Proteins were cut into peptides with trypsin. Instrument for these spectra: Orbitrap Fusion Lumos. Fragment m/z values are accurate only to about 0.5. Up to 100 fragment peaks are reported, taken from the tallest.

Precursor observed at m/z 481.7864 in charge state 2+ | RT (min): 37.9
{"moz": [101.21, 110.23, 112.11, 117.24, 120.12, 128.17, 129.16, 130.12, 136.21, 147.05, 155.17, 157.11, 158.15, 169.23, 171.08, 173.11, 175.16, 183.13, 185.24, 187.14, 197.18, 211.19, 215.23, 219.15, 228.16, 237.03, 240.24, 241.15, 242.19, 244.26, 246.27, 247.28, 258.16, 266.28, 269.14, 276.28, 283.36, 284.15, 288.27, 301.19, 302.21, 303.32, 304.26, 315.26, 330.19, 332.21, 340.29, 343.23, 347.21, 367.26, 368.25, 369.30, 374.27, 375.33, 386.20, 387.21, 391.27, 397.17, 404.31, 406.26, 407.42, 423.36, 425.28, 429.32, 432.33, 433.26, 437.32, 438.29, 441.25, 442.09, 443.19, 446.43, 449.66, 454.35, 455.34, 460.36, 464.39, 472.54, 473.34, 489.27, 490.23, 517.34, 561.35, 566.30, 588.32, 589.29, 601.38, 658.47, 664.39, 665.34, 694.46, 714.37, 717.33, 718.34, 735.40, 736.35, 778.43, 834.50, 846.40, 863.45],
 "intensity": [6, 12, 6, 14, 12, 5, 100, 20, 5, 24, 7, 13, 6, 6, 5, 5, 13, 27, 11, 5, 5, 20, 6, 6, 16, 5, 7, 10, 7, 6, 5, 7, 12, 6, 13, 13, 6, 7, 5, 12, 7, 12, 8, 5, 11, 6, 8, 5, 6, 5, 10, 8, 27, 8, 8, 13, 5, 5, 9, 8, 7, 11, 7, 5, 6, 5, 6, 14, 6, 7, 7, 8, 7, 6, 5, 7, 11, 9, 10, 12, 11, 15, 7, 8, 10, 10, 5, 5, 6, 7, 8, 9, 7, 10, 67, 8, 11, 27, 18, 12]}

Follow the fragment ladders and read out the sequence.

The 2+ precursor ion, m/z 481.7864, has neutral mass 961.558 Da.

y series, read from the C-terminus, starting from water plus a proton (19.018):
y1 147.05: +128.03 = K/Q
y2 246.27: +99.22 = V
y3 303.32: +57.05 = G
y4 374.27: +70.95 = A
y5 489.27: +115.00 = D
y6 588.32: +99.05 = V
y7 735.40: +147.08 = F
y8 834.50: +99.10 = V
Beyond the last y ion, up to the whole peptide (MH+): 128.07 = K/Q

b series, N-terminal residue first, counted from a proton (1.007):
b2 228.16: +227.15 = possibly A + R, or K/Q + V, or L/I + N (order not shown)
b 589.29: +361.13 = residues not identified by this step

It matches KVFVDAGVK, which is 961.560 Da by calculation. The mass differences alone cannot distinguish K from Q.

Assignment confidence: almost certain, 99%
Explained peaks:
m/z 101.21: a(1)
m/z 120.12: immonium F
m/z 129.16: y(1)-H2O
m/z 147.05: y(1)
m/z 211.19: b(2)-NH3
m/z 228.16: b(2)
m/z 246.27: y(2)
m/z 303.32: y(3)
m/z 347.21: a(3)
m/z 368.25: y(7)++
m/z 374.27: y(4)
m/z 489.27: y(5)
m/z 561.35: a(5)
m/z 588.32: y(6)
m/z 589.29: b(5)
m/z 718.34: y(7)-NH3
m/z 735.40: y(7)
m/z 736.35: y(7) 13C
m/z 834.50: y(8)